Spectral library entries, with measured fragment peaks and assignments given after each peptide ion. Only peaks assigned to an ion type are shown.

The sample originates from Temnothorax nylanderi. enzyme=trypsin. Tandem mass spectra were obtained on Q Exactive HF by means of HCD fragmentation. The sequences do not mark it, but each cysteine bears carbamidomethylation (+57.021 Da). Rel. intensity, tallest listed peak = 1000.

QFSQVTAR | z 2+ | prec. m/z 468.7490
101.071=230 "a1"
120.081=263 "imm(F)"
158.092=55 "y1-17"
175.119=337 "y1"
198.088=84 "int. SQ-18"
216.098=173 "int. SQ"
229.131=68 "y2-17"
246.156=111 "y2"
248.140=296 "a2"
258.123=191 "b2-18"
259.109=111 "b2-17"
278.663=70 "y5-18(2+)"
322.674=76 "y6-17(2+)"
330.177=65 "y3-17"
345.155=146 "b3-18"
346.142=100 "b3-17"
347.204=488 "y3"
363.164=55 "b3"
446.273=605 "y4"
459.743=710 "prec-18(2+)"
474.203=52 "b4-17"
557.308=199 "y5-17"
574.328=230 "y5"
643.355=56 "y6-18"
644.341=79 "y6-17"
661.363=1000 "y6"
808.432=166 "y7"
Chance of being right: 99%

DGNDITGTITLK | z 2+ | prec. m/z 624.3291
130.087=482 "y1-17"
147.113=805 "y1"
173.056=196 "b2"
260.126=130 "int. TGT"
260.197=429 "y2"
269.089=132 "b3-18"
287.100=323 "b3"
361.245=235 "y3"
385.102=137 "b4-17"
402.126=457 "b4"
632.397=444 "y6"
733.450=1000 "y7"
846.529=227 "y8"
Chance of being right: 99%

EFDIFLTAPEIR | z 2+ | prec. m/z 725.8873
175.120=303 "y1"
249.125=308 "a2"
259.109=504 "b2-18"
263.104=146 "int. FD"
277.118=150 "b2"
288.204=354 "y2"
374.135=580 "b3-18"
392.149=234 "b3"
497.273=132 "y4-17"
514.299=284 "y4"
585.340=308 "y5"
686.386=819 "y6"
799.471=723 "y7"
946.534=1000 "y8"
1174.650=303 "y10"
Chance of being right: 99%

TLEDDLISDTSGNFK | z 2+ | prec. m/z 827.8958
187.145=1000 "a2"
197.129=111 "b2-18"
215.139=401 "b2"
342.095=92 "int. EDD-18"
360.104=182 "int. EDD"
465.246=88 "y4"
473.185=78 "int. LEDD"
552.275=117 "y5"
556.225=166 "b5-18"
574.233=94 "b5"
653.327=186 "y6"
669.316=118 "b6-18"
768.352=152 "y7"
855.388=789 "y8"
968.468=506 "y9"
1196.582=133 "y11"
1311.623=149 "y12"
Chance of being right: 99%